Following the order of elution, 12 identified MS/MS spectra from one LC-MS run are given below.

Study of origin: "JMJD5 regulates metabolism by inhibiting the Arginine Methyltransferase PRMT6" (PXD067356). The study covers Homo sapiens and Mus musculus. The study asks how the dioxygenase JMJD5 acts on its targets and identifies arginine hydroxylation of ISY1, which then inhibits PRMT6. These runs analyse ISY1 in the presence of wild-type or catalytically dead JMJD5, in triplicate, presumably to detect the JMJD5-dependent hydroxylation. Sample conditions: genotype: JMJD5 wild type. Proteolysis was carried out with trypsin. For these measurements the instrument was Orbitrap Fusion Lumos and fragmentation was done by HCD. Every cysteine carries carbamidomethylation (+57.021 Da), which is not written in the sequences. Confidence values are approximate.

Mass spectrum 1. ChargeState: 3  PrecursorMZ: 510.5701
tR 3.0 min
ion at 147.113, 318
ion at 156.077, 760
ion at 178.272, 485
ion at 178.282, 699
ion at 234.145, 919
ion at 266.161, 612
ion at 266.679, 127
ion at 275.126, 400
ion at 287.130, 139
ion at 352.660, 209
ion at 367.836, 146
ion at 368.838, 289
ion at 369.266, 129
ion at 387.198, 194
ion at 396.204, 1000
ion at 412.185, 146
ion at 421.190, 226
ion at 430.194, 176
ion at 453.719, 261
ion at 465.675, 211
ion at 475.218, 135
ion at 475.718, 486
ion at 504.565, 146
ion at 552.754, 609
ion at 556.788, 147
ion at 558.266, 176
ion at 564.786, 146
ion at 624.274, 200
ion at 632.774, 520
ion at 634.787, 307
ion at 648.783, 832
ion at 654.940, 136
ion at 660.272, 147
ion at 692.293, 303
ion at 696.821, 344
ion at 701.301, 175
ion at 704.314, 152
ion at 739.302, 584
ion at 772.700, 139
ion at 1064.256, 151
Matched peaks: 147.113 = y1 +K, 234.145 = y2 +S, 396.204 = y7(2+), 453.719 = y8(2+) +D, 632.774 = y11(2+) +NED, 696.821 = y12(2+) +K, 266.161 = b2 +HK, 624.274 = b5 +NED, 739.302 = b6 +D, 648.783 = b11(2+), 692.293 = b12(2+) +S, 387.198 = y7-H2O(2+), 504.565 = p-H2O(3+)
Putative peptide: HKNEDDNRASESK (high, 99%)
Modified residues: none
Precursor mass error: +1.2 ppm
Residues whose order the peaks leave open: N3-D5, N7-E11

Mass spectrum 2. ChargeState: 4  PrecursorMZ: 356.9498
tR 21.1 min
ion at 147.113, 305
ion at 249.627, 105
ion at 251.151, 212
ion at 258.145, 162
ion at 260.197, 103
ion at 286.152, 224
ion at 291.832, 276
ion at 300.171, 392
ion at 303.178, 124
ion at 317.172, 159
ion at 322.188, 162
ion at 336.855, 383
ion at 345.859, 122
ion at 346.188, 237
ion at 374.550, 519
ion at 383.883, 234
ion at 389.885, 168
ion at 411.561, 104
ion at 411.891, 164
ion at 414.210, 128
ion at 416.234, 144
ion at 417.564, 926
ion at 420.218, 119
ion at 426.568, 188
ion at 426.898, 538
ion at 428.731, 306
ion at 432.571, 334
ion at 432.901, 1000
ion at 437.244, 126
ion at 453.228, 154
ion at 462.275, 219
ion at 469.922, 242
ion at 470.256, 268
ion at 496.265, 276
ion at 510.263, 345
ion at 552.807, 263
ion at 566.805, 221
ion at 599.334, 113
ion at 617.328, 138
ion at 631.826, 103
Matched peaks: 147.113 = y1 +K, 286.152 = b2 +RE, 414.210 = b3 +Q, 437.244 = b6(2+) +FRR, 291.832 = b6(3+), 346.188 = b7(3+) +Y, 383.883 = b8(3+) +L, 426.898 = b9(3+) +E, 258.145 = y2-H2O, 428.731 = b6-NH3(2+), 510.263 = b7-NH3(2+), 566.805 = b8-NH3(2+)
Putative peptide: REQFRRYLEK (high, 99%)
Modified residues: none
Precursor mass error: +1.2 ppm
Residues whose order the peaks leave open: R1-E2, F4-R6

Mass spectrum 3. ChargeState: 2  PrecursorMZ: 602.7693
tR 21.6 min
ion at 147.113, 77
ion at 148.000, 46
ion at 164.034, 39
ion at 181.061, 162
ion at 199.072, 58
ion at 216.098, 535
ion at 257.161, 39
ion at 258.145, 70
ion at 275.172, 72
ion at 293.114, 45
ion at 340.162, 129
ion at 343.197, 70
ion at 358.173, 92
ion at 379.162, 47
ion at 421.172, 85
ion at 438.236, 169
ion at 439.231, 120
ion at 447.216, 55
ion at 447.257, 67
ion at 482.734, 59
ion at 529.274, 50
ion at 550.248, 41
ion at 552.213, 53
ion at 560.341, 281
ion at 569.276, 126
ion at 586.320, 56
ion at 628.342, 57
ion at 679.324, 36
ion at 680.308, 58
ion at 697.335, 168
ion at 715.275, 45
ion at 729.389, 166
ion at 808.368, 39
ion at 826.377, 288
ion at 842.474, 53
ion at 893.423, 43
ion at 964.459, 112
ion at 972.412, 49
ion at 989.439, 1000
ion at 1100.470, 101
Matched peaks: 147.113 = y1 +K, 275.172 = y2 +Q, 438.236 = y3 +Y, 569.276 = y4 +M, 697.335 = y5 +Q, 826.377 = y6 +E, 989.439 = y7 +Y, 216.098 = b2 +SQ, 379.162 = b3 +Y, 257.161 = y2-H2O, 258.145 = y2-NH3, 680.308 = y5-NH3, 808.368 = y6-H2O, 972.412 = y7-NH3, 1100.470 = y8-NH3, 550.248 = y8-H2O(2+), 199.072 = b2-NH3, 293.114 = internal YE, 421.172 = internal QYE, 552.213 = internal YEQM
Putative peptide: SQYEQMYQK (high, 99%)
Modified residues: none
Precursor mass error: +0.8 ppm
Residues whose order the peaks leave open: S1-Q2

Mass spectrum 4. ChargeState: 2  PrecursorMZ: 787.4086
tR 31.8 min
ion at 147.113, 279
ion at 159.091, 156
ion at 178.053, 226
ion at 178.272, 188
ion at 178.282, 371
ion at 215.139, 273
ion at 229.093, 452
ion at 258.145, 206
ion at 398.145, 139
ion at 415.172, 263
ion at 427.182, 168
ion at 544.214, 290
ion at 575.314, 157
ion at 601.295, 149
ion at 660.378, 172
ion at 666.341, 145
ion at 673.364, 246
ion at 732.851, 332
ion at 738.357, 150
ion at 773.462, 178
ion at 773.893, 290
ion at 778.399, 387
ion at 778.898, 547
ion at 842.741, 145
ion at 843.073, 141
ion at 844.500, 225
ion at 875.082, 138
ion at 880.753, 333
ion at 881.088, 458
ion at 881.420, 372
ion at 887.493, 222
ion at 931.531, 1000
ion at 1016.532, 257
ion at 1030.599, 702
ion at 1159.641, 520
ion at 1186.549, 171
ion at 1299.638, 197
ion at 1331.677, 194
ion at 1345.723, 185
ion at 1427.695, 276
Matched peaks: 147.113 = y1 +K, 660.378 = y6, 773.462 = y7 +L, 844.500 = y8 +A, 931.531 = y9 +S, 1030.599 = y10 +V, 1159.641 = y11 +E, 1345.723 = y12 +W, 673.364 = y12(2+), 229.093 = b2 +NN, 415.172 = b3 +W, 544.214 = b4 +E, 1299.638 = b12, 1427.695 = b13 +Q, 258.145 = y2-NH3, 398.145 = b3-NH3, 778.399 = p-H2O(2+), 778.898 = p-NH3(2+), 159.091 = imm. W
Putative peptide: NNWEVSALSRAAQK (high, 99%)
Modified residues: none
Precursor mass error: +1.1 ppm
Residues whose order the peaks leave open: S9-A12

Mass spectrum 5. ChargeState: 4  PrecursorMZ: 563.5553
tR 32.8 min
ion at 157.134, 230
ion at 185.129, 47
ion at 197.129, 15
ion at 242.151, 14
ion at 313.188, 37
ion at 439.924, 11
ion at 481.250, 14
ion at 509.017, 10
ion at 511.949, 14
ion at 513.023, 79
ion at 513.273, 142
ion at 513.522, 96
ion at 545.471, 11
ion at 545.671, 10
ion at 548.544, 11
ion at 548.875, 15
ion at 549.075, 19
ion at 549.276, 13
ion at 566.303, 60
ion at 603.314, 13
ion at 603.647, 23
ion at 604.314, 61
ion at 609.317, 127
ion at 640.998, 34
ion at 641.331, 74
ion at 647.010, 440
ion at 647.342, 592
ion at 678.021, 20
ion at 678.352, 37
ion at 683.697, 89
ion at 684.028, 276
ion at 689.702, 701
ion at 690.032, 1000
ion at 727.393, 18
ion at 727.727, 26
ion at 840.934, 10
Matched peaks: 439.924 = y11(3+), 511.949 = y13(3+) +SE, 566.303 = y14(3+) +Y, 609.317 = y15(3+) +E, 647.010 = y16(3+) +L, 689.702 = y17(3+) +Q, 727.393 = y18(3+) +I, 185.129 = b2 +AI, 313.188 = b3 +Q, 157.134 = a2, 647.342 = y16(3+) isotope, 690.032 = y17(3+) isotope, 727.727 = y18(3+) isotope
Putative peptide: AIQLEYSEARRTMTNALRK (fairly high, 90%)
Modified residues: none
Precursor mass error: +0.8 ppm
Residues whose order the peaks leave open: S7-E8, A9-K19

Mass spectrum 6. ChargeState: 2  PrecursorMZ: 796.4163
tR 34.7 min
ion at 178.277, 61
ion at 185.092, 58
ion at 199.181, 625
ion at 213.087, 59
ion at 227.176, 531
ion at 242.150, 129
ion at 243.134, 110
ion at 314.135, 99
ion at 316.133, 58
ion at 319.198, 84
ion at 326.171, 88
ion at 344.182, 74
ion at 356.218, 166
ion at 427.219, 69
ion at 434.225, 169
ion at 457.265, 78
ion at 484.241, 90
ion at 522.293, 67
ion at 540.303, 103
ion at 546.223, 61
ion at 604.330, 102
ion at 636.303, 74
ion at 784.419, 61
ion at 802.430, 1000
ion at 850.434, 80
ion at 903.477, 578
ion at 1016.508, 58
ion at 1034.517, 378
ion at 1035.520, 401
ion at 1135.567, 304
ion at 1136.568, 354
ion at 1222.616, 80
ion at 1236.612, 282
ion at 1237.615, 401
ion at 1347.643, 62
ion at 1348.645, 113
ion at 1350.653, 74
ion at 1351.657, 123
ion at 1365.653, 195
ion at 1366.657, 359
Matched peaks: 319.198 = y3 +TAK, 434.225 = y4 +D, 604.330 = y6 +GI, 802.430 = y8 +PT, 903.477 = y9 +T, 1034.517 = y10 +M, 1135.567 = y11 +T, 1236.612 = y12 +T, 1365.653 = y13 +E, 227.176 = b2 +IL, 356.218 = b3 +E, 457.265 = b4 +T, 784.419 = y8-H2O, 1016.508 = y10-H2O, 1347.643 = y13-H2O, 540.303 = b5-H2O, 199.181 = a2, 243.134 = internal LE, 326.171 = internal LET-H2O, 344.182 = internal LET, 484.241 = internal PTGID, 1035.520 = y10 isotope, 1136.568 = y11 isotope, 1237.615 = y12 isotope
Putative peptide: ILETTMTPTGIDTAK (high, 99%)
Modified residues: none
Precursor mass error: +0.4 ppm
Residues whose order the peaks leave open: P8-T9, G10-I11, T13-K15

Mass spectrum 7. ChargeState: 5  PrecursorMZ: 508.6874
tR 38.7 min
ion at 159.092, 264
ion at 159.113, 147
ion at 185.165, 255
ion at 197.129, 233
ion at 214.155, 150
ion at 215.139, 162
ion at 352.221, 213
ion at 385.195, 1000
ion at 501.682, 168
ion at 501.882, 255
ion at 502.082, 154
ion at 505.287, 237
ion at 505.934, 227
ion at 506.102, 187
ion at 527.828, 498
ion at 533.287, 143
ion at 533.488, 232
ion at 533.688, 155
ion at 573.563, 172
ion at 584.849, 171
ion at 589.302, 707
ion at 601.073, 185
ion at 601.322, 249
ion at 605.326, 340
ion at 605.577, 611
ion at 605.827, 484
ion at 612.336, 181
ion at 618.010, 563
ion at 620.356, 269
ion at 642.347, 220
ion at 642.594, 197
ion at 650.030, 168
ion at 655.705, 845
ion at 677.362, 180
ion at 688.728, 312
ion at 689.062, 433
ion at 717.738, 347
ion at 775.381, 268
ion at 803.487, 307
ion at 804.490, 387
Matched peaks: 352.221 = y9(3+), 584.849 = y10(2+) +N, 618.010 = y16(3+), 655.705 = y17(3+) +I, 688.728 = y18(3+) +V, 717.738 = y19(3+) +S, 527.828 = b9(2+), 677.362 = b12-H2O(2+), 214.155 = a2, 505.287 = p-NH3(5+), 689.062 = y18(3+) isotope
Putative peptide: QIFSVILRPSDDNPVRANLRTK (fairly high, 90%)
Modified residues: none
Precursor mass error: -1.0 ppm
Residues whose order the peaks leave open: Q1-F3, L7-P9, S10-D12, P14-K22

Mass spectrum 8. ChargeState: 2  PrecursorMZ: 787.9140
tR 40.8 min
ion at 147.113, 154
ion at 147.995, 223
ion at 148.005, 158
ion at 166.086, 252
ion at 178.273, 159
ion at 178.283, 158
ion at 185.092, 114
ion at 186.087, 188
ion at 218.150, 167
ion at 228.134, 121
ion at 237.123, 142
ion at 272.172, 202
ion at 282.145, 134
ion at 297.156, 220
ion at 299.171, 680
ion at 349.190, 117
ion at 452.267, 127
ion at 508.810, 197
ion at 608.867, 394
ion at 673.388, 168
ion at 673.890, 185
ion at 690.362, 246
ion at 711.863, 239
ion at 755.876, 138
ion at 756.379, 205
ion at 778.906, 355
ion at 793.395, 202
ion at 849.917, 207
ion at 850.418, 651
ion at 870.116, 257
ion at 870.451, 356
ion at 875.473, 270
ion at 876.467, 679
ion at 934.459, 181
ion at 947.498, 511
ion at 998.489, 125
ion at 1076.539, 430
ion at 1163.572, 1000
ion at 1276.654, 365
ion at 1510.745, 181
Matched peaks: 147.113 = y1 +K, 218.150 = y2 +A, 349.190 = y3 +M, 690.362 = y6 +NNL, 876.467 = y8 +SV, 947.498 = y9 +A, 1076.539 = y10 +E, 1163.572 = y11 +S, 1276.654 = y12 +L, 186.087 = b2 +QG, 299.171 = b3 +L, 282.145 = b3-NH3, 778.906 = p-H2O(2+), 228.134 = internal NL
Putative peptide: QGLLSEASVNNLMAK (high, 99%)
Modified residues: none
Precursor mass error: +0.0 ppm
Residues whose order the peaks leave open: Q1-G2, S8-V9, N10-L12

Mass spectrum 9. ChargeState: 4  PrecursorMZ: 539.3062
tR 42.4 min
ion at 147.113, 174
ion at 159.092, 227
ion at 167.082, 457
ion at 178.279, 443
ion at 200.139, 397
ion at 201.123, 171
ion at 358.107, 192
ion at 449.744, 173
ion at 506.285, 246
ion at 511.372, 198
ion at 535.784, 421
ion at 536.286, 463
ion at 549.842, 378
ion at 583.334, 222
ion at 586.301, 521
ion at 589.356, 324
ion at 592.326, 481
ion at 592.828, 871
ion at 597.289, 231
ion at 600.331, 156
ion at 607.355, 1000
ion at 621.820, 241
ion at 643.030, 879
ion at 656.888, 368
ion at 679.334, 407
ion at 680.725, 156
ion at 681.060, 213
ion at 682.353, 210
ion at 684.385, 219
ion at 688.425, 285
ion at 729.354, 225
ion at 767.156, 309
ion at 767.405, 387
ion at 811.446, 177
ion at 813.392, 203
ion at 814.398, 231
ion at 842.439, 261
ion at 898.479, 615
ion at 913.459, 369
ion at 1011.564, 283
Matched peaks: 147.113 = y1 +K, 549.842 = y10(2+), 607.355 = y11(2+) +D, 656.888 = y12(2+) +V, 643.030 = y17(3+), 680.725 = y18(3+) +L, 729.354 = b6, 842.439 = b7 +L, 200.139 = a2, 681.060 = y18(3+) isotope
Putative peptide: NLSREELVDALRAAVVDRK (fairly high, 90%)
Modified residues: none
Precursor mass error: +1.9 ppm
Residues whose order the peaks leave open: S3-E6, A10-R18
Probable co-eluting peptide: EMDACLSDIWLHK/3 at m/z 539.92, with 583.334 = y4, 811.446 = y6, 898.479 = y7, 1011.564 = y8

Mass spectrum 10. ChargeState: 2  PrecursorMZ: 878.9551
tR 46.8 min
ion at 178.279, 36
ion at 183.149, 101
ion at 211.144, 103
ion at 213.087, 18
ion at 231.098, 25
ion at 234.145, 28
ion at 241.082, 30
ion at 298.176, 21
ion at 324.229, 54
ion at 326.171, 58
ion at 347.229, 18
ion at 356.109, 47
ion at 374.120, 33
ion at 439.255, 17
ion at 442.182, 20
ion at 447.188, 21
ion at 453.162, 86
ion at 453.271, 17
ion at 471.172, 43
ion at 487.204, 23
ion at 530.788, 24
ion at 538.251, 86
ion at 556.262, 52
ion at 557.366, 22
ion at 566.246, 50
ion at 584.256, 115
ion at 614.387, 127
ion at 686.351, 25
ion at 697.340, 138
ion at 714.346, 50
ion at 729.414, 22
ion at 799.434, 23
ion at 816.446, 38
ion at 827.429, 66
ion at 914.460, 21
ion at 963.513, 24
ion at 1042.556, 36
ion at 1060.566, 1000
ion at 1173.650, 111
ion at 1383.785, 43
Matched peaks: 234.145 = y2 +SK, 347.229 = y3 +I, 557.366 = y5 +PI, 614.387 = y6 +G, 729.414 = y7 +D, 816.446 = y8 +S, 963.513 = y9 +F, 1060.566 = y10 +P, 530.788 = y10(2+), 1173.650 = y11 +I, 1383.785 = y13 +PI, 374.120 = b3 +EED, 471.172 = b4 +P, 584.256 = b5 +I, 697.340 = b6 +I, 1042.556 = y10-H2O, 241.082 = b2-H2O, 356.109 = b3-H2O, 453.162 = b4-H2O, 566.246 = b5-H2O, 231.098 = a2, 556.262 = a5, 183.149 = internal PI-CO, 211.144 = internal PI, 213.087 = internal DP, 324.229 = internal PII, 326.171 = internal DPI, 439.255 = internal DPII, 447.188 = internal PFSD
Putative peptide: EEDPIIPFSDGPIISK (high, 99%)
Modified residues: none
Precursor mass error: +1.5 ppm
Residues whose order the peaks leave open: E1-D3, P12-I13, S15-K16

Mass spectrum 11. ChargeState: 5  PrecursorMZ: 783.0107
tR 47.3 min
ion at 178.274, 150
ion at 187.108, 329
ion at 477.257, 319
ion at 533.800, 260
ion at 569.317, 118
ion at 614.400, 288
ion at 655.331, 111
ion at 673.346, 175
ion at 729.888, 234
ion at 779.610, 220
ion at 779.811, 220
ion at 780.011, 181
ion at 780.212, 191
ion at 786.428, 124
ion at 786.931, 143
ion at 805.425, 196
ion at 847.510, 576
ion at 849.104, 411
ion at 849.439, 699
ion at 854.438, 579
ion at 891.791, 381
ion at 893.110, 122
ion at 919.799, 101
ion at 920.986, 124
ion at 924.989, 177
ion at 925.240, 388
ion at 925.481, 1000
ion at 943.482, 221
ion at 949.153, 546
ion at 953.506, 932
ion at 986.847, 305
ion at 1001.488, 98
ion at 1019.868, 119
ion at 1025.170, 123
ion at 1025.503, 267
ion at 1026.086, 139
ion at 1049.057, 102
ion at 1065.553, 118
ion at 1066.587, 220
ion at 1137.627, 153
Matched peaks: 673.346 = y12(2+), 729.888 = y13(2+) +L, 786.428 = y14(2+) +L, 805.425 = y21(3+), 849.104 = y22(3+) +M, 891.791 = y23(3+) +Q, 925.481 = y24(3+) +T, 949.153 = y25(3+) +A, 986.847 = y26(3+) +L, 1019.868 = y27(3+) +V, 854.438 = b8, 953.506 = b9 +V, 477.257 = b9(2+), 1066.587 = b10 +L, 533.800 = b10(2+), 1137.627 = b11 +A, 569.317 = b11(2+), 187.108 = a2, 779.610 = p-NH3(5+), 779.811 = p-NH3(5+) isotope, 780.011 = p-NH3(5+) 2nd isotope, 780.212 = p-NH3(5+) 3rd isotope, 786.931 = y14(2+) isotope, 849.439 = y22(3+) isotope
Putative peptide: DVDGRTPLVLATQMSRPTICQLLIDRGADVNSRDK (fairly high, 90%)
Modified residues: only the fixed ones
Precursor mass error: +0.5 ppm
Residues whose order the peaks leave open: D1-L8, S15-Q21, I24-K35

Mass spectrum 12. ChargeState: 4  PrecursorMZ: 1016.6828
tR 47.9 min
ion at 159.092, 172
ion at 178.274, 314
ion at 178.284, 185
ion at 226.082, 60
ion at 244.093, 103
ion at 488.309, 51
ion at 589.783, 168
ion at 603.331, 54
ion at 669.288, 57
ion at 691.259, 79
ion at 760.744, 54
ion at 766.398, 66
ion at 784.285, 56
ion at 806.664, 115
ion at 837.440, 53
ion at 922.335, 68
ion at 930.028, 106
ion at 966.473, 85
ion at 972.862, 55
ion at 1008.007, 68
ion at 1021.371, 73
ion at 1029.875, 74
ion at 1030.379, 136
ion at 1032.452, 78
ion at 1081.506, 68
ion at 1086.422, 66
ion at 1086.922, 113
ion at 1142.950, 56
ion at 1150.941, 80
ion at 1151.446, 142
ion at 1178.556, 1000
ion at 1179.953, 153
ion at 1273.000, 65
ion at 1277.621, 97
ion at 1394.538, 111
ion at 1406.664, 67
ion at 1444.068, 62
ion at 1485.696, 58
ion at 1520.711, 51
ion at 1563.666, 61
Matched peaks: 488.309 = y4, 603.331 = y5 +D, 766.398 = y6 +Y, 837.440 = y7 +A, 966.473 = y8 +E, 1081.506 = y9 +D, 1178.556 = y10 +P, 589.783 = y10(2+), 1277.621 = y11 +V, 1406.664 = y12 +E, 1520.711 = y13 +N, 922.335 = b15(2+), 972.862 = b16(2+) +T, 1029.875 = b17(2+) +N, 1086.422 = b18(2+) +L, 1150.941 = b19(2+) +E, 1021.371 = b17-NH3(2+), 226.082 = internal NE-H2O, 244.093 = internal NE, 691.259 = internal PDEAYD, 159.092 = imm. W, 1030.379 = b17(2+) isotope, 1086.922 = b18(2+) isotope, 1151.446 = b19(2+) isotope
Putative peptide: KGDSNSCEHCFDEYNTNLEGWNEVPDEAYDLLDK (fairly high, 90%)
Modified residues: only the fixed ones
Precursor mass error: +5.5 ppm
Residues whose order the peaks leave open: K1-N15, G20-W21, L31-K34